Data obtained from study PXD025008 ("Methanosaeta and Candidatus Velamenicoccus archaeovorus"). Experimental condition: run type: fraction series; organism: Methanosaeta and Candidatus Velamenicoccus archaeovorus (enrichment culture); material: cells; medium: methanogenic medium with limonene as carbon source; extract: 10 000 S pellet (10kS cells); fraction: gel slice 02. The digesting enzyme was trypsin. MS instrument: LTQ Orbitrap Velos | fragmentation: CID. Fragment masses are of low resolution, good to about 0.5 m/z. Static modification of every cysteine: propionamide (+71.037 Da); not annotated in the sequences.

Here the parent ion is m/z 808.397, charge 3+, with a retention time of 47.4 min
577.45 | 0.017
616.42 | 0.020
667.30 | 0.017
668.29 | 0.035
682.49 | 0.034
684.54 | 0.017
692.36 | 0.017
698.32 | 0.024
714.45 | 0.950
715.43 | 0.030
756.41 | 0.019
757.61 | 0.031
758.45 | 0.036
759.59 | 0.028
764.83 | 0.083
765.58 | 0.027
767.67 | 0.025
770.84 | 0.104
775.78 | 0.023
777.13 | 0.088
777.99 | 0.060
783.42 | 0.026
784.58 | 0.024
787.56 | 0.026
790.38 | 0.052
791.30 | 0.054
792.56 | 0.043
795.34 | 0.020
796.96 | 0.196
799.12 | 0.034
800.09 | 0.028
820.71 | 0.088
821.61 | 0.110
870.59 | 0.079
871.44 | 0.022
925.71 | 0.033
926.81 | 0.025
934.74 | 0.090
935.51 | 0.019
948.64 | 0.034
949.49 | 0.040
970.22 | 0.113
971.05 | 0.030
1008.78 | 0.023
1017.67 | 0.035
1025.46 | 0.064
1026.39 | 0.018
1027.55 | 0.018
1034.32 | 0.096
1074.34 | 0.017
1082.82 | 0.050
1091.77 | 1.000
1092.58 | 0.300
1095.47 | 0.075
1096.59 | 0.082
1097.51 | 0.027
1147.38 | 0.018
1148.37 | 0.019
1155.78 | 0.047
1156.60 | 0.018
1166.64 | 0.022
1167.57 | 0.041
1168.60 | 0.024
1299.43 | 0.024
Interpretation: IQDQAQVGGMLEKDELYDTAAK
Conf.: 99%
Modified residues: none | Formula: C103H167N27O38S | Monoisotopic mass: 2422.1686 Da | Bond coverage: 13 of 21 | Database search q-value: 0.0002 | Observed mass: 2422.169 Da | Residues the ladder does not order: G9-M10, L11-K13, E15-L16, Y17-D18, T19-K22
Peaks accounted for:
  1091.77 y20^2
  970.22 y18^2
  770.84 y21^3
  1034.32 y19^2
  934.74 y17^2
  820.71 y15^2
  764.83 y21-H2O^3
  870.59 y16^2
  1025.46 y9
  1155.78 y21^2
  792.56 y14^2
  668.29 y6
  1017.67 b18^2
  757.61 b14^2
  783.42 b7
  698.32 y12^2
  1026.39 y9 iso1